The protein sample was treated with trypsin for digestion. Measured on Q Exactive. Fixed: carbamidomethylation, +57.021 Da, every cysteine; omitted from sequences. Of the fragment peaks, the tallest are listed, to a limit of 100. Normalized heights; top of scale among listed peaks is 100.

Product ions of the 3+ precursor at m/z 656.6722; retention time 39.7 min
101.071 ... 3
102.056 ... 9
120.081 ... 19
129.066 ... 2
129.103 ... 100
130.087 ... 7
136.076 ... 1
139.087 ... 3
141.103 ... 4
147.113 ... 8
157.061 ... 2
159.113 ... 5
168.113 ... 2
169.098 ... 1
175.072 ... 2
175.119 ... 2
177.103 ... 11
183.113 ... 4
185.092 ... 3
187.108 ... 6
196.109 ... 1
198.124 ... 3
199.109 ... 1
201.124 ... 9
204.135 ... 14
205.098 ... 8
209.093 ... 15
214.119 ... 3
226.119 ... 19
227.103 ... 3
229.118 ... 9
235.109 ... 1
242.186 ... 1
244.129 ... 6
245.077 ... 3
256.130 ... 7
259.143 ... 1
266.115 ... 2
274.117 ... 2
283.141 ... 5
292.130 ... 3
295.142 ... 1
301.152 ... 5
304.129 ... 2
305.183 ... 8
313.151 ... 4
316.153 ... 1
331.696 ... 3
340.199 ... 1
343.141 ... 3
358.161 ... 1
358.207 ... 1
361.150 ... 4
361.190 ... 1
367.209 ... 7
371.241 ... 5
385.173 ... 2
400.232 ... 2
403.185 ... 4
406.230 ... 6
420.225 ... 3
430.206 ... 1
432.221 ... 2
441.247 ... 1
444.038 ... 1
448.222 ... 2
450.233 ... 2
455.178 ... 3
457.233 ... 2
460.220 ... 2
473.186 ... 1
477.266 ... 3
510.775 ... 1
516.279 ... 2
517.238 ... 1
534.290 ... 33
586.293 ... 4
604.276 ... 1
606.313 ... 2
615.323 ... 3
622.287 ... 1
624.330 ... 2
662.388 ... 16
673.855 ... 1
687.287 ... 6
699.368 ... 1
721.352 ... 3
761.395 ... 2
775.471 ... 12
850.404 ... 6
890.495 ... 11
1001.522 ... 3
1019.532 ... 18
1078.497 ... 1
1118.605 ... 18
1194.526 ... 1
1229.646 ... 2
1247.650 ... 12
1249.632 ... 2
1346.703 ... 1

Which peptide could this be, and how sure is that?
DKGFSSVEVEDLKGATTGK
Chance of being right: 99%
Also possible: n/a

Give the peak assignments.
y1-H2O = 129.103, y6 = 534.290, b2-H2O = 226.119, imm. F = 120.081, y10 = 1019.532, y11 = 1118.605, y7 = 662.388, y2 = 204.135, y12 = 1247.650, y8 = 775.471, int. GF-CO = 177.103, y9 = 890.495, int. VE = 229.118, imm. E = 102.056, int. VE-CO = 201.124, int. GF = 205.098, y3 = 305.183, y1 = 147.113, y1-NH3 = 130.087, y4 = 406.230, y2-NH3 = 187.108, b2 = 244.129, b8 = 850.404, b3-H2O = 283.141, b3 = 301.152, int. SSVE = 403.185, b7 = 721.352, int. ED = 245.077, int. GA-CO = 101.071, y7 2+ = 331.696, y5 = 477.266, a4 = 420.225, y12-H2O 2+ = 615.323, b2-NH3 = 227.103, y10-H2O = 1001.522, int. GFS = 292.130, int. SS-H2O = 157.061, int. GFS-H2O = 274.117, y6-H2O = 516.279, b4 = 448.222, int. SS = 175.072, y12-H2O = 1229.646, int. GA = 129.066, int. VEVE = 457.233, y12 2+ = 624.330, y13 = 1346.703, b5-H2O = 517.238, int. SVE = 316.153, int. FS = 235.109, int. LK = 242.186, b6-H2O = 604.276, y13 2+ = 673.855, int. KGAT = 358.207, b4-H2O = 430.206, int. EVED = 473.186, int. EVE = 358.161, b6 = 622.287, b10 = 1078.497